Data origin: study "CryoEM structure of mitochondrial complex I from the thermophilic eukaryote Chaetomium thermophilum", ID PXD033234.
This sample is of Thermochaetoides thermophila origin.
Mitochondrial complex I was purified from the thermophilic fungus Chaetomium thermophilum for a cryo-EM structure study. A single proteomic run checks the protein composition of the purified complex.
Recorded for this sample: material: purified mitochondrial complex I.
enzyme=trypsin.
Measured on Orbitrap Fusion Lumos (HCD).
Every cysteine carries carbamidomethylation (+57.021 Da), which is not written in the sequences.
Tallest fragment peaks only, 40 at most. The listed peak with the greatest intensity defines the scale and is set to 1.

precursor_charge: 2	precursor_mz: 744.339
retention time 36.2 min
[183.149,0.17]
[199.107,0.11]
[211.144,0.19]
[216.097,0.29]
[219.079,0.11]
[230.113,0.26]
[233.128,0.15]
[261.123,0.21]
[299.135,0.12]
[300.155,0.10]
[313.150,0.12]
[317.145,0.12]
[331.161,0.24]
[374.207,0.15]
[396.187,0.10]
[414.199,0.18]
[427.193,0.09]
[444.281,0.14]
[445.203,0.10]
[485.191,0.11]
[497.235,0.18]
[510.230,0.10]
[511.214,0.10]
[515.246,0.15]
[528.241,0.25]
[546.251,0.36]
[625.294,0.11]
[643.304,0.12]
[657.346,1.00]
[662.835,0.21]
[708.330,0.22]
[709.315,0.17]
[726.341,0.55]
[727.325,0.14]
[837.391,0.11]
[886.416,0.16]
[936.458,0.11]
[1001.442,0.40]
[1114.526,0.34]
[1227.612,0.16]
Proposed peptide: M(+15.99)ATTMVTQWGMSK
How sure: 0.50
Alternatives: MATTM(+15.99)VTQWGMSK, 0.40
Neutral mass: 1486.663 Da
Annotated peaks, assuming the first:
[183.149,0.17] (?)
[199.107,0.11] (?)
[211.144,0.19] (?)
[216.097,0.29] (?)
[219.079,0.11] (b2)
[230.113,0.26] (?)
[233.128,0.15] (?)
[261.123,0.21] (?)
[299.135,0.12] (?)
[300.155,0.10] (?)
[313.150,0.12] (?)
[317.145,0.12] (?)
[331.161,0.24] (?)
[374.207,0.15] (?)
[396.187,0.10] (?)
[414.199,0.18] (?)
[427.193,0.09] (?)
[444.281,0.14] (?)
[445.203,0.10] (?)
[485.191,0.11] (?)
[497.235,0.18] (?)
[510.230,0.10] (?)
[511.214,0.10] (?)
[515.246,0.15] (?)
[528.241,0.25] (?)
[546.251,0.36] (?)
[625.294,0.11] (?)
[643.304,0.12] (?)
[657.346,1.00] (?)
[662.835,0.21] (?)
[708.330,0.22] (?)
[709.315,0.17] (?)
[726.341,0.55] (?)
[727.325,0.14] (?)
[837.391,0.11] (y7)
[886.416,0.16] (?)
[936.458,0.11] (y8)
[1001.442,0.40] (?)
[1114.526,0.34] (?)
[1227.612,0.16] (?)